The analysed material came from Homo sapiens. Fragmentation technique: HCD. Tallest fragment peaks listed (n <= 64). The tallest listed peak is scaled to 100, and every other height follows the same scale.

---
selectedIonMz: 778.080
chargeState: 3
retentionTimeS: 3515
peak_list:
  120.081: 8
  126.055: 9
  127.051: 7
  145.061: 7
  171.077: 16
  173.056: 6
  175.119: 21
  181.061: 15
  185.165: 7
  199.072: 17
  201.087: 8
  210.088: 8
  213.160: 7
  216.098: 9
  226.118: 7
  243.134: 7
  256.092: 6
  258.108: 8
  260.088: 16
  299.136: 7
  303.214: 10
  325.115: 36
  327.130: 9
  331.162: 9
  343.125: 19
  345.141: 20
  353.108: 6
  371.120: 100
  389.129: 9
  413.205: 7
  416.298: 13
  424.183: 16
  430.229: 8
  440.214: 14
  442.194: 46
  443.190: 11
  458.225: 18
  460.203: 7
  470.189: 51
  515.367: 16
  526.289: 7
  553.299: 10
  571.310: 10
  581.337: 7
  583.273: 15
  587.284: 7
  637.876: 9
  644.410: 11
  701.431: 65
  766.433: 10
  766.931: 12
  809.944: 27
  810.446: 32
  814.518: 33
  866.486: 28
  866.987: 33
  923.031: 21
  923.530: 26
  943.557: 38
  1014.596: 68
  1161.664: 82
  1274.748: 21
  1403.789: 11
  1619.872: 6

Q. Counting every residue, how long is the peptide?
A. Its length is 23 residues.

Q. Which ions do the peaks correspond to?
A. 416.298: y4, 515.367: y5, 644.410: y6, 701.431: y7, 814.518: y8, 943.557: y9, 1014.596: y10, 1161.664: y11, 581.337: y11 2+, 1274.748: y12, 637.876: y12 2+, 1403.789: y13, 766.433: y15 2+, 809.944: y16 2+, 866.486: y17 2+, 923.031: y18 2+, 389.129: b4, 199.072: b2-H2O, 256.092: b3-H2O, 371.120: b4-H2O, 470.189: b5-H2O, 583.273: b6-H2O, 127.051: internal-SG-H2O, 145.061: internal-SG, 173.056: internal-GD, 185.165: internal-VL-CO, 201.087: internal-AE, 213.160: internal-VL, 216.098: internal-SGA, 243.134: internal-EI, 120.081: immonium F, 766.931: y15 2+ isotope, 810.446: y16 2+ isotope, 866.987: y17 2+ isotope, 923.530: y18 2+ isotope

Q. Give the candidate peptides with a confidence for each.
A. ESGDVLLSGAEIFAELGEVIKGV
Reliability: 99%

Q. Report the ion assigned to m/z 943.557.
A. mz=943.557; ion=y9; description=the last 9 residues (ELGEVIKGV), charge 1+

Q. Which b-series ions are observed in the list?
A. b4.

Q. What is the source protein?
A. Ketimine reductase mu-crystallin (CRYM, Q14894), residues 257 to 279.

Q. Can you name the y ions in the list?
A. y4, y5, y6, y7, y8, y9, y10, y11, y12, y13, y15, y16, y17 and y18.